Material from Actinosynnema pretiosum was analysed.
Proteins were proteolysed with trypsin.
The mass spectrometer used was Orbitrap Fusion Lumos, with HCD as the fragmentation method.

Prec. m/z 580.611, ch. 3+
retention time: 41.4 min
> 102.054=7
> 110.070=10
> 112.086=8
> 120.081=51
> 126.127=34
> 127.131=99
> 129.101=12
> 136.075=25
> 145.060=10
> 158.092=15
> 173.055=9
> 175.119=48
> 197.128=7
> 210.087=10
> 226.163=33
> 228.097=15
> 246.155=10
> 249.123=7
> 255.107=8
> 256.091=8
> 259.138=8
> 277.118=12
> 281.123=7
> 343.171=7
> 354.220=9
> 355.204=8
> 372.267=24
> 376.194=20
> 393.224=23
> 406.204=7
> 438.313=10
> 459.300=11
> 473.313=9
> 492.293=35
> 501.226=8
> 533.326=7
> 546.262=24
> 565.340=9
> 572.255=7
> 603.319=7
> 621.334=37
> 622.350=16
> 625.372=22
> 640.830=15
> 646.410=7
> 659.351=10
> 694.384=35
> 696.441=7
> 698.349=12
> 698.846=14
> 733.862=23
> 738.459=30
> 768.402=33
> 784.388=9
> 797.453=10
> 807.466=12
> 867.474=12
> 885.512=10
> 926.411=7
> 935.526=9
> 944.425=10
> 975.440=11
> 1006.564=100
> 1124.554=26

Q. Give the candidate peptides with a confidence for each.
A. DGTADRPC(+57.02)VFEVFAR
Est. probability: 0.99

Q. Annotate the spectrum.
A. 102.054 is imm E; 112.086 is imm R-NH3; 120.081 is imm F; 145.060 is a2; 158.092 is y1-NH3; 173.055 is b2; 175.119 is y1; 246.155 is y2; 256.091 is b3-H2O; 343.171 is internal ADR; 376.194 is y3-NH3; 393.224 is y3; 492.293 is y4; 603.319 is y5-H2O; 621.334 is y5; 640.830 is y10++; 698.349 is y11++; 698.846 is y11++ isotope; 733.862 is y12++; 768.402 is y6; 784.388 is y13++; 867.474 is y7; 1124.554 is y9

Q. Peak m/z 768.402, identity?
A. m/z 768.402 = y6; the last 6 residues (FEVFAR), charge 1+.

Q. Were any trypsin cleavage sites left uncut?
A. No missed sites.

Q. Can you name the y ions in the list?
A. y1, y2, y3, y4, y5, y6, y7, y9, y10, y11, y12 and y13.

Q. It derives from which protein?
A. Nicotinate phosphoribosyltransferase (KCV87_15480, A0AA45R712), residues 34 to 48.